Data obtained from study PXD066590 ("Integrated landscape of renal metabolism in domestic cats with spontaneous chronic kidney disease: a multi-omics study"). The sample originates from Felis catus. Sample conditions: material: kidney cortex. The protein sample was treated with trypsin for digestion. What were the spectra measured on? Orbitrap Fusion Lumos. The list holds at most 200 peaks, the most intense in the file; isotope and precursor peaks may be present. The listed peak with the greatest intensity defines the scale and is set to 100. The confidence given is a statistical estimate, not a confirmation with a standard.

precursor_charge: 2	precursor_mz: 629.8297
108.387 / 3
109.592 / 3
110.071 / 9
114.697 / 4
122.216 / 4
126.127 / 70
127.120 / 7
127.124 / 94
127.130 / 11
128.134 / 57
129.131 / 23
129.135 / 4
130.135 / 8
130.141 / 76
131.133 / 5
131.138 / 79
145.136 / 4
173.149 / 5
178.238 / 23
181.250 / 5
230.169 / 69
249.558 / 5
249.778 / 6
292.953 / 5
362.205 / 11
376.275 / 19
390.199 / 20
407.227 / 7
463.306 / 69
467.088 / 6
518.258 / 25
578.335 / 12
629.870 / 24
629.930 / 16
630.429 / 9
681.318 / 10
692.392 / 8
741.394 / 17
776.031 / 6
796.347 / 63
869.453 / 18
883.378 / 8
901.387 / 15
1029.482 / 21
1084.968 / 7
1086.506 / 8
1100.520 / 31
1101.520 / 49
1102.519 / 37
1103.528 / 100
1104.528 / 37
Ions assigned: 376.275: y1 +K(tmt) | 463.306: y2 +S | 796.347: b5 | 883.378: b6 +S | 230.169: cleaved tag | 126.127: tag reporter | 127.120: tag reporter | 127.124: tag reporter | 127.130: tag reporter | 128.134: tag reporter | 129.131: tag reporter | 129.135: tag reporter | 130.135: tag reporter | 130.141: tag reporter | 131.133: tag reporter | 131.138: tag reporter
Likeliest peptide: (tmt)-ASM(ox)M(ox)NSK(tmt) (85%)
Modifications: a TMT 6/10/11-plex tag on the N-terminus, oxidation on M3, oxidation on M4 and a TMT 6/10/11-plex tag on K7
Molecular formula: C45[13C]8H93N11[15N]2O17S2
Calculated mass: 1257.6463 Da
Precursor error: -1.1 ppm
Bonds covered: 2 of 6
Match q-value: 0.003
From protein: Serpin domain-containing protein (SERPING1, A0ABI7Y7Z6)
Location: 334-340
Taxon: Felis catus
Observed mass: 1257.645 Da